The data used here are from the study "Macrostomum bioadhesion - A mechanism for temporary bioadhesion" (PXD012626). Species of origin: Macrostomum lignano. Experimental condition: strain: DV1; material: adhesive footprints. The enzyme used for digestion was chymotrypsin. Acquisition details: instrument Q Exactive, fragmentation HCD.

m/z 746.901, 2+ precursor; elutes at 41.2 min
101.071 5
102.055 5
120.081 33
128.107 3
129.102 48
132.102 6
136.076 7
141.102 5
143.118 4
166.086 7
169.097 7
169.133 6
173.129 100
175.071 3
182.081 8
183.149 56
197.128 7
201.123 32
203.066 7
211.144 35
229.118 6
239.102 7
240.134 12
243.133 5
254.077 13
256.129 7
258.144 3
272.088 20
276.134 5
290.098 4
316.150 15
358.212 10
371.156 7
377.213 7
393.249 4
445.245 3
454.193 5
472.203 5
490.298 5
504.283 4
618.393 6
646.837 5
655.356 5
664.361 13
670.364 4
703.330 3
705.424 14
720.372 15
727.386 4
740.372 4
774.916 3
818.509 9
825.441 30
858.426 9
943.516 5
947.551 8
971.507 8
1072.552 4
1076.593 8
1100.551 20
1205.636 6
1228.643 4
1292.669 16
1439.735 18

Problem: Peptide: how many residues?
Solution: 13 residues.

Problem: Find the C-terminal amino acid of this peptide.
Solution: Phenylalanine, i.e. F.

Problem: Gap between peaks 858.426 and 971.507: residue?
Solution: The gap comes to 113.081. The residue that fits is leucine or isoleucine (L/I), residue mass 113.084.

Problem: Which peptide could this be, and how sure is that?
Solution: RSQGLQGMLEKVF
Match probability: 99%

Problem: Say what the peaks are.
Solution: [(101.071, "Imm-Q"), (102.055, "Imm-E"), (120.081, "Imm-F"), (166.086, "y1"), (393.249, "y3"), (504.283, "y4-H2O"), (655.356, "b12-H2O^2"), (664.361, "b12^2"), (670.364, "b6"), (727.386, "b7"), (858.426, "b8"), (943.516, "a9"), (971.507, "b9"), (1072.552, "a10"), (1100.551, "b10"), (1228.643, "b11")]

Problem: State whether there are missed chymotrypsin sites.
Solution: Yes, 2: after L5 and L9.